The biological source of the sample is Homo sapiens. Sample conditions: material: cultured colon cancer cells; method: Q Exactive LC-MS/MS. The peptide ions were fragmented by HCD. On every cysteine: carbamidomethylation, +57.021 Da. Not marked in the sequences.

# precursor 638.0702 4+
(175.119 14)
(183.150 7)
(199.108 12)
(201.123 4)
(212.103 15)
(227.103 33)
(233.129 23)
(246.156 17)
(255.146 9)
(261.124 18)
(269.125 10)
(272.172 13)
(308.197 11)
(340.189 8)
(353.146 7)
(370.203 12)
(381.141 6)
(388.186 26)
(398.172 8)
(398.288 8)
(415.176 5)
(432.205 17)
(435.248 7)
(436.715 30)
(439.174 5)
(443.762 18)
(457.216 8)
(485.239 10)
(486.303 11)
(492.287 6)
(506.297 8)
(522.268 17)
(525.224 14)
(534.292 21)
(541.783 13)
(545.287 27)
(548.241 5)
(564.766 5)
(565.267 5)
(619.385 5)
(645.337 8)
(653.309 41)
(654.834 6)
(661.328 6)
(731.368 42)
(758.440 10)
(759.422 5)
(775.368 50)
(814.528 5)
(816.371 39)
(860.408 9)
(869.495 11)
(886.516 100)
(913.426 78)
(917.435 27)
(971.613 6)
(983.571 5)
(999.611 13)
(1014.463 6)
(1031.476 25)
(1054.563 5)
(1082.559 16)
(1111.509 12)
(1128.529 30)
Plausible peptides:
1) HIHCLNPPLPEIPNGEWLCPR - toss-up
2) HLHCLNPPLPEIPNGEWLCPR - toss-up
Measured neutral mass: 2548.252 Da
Fragment assignments, assuming the first: 775.368: b6, 731.368: y5, 436.715: b7++, 1128.529: y9, 917.435: y7, 545.287: y4, 388.186: b6++, 1031.476: y8, 534.292: internal-PPLPE, 432.205: y3, 1082.559: b9, 175.119: y1, 525.224: internal-HCLN, 272.172: y2, 541.783: b9++, 370.203: b3-H2O, 1111.509: y9-NH3, 308.197: internal-PPL, 269.125: internal-PNG, 485.239: b8++, 860.408: y6, 255.146: y2-NH3, 340.189: internal-LPE, 661.328: b5, 654.834: b11++, 565.267: y9++ isotope, 1054.563: a9, 564.766: y9++, 548.241: b4, 415.176: y3-NH3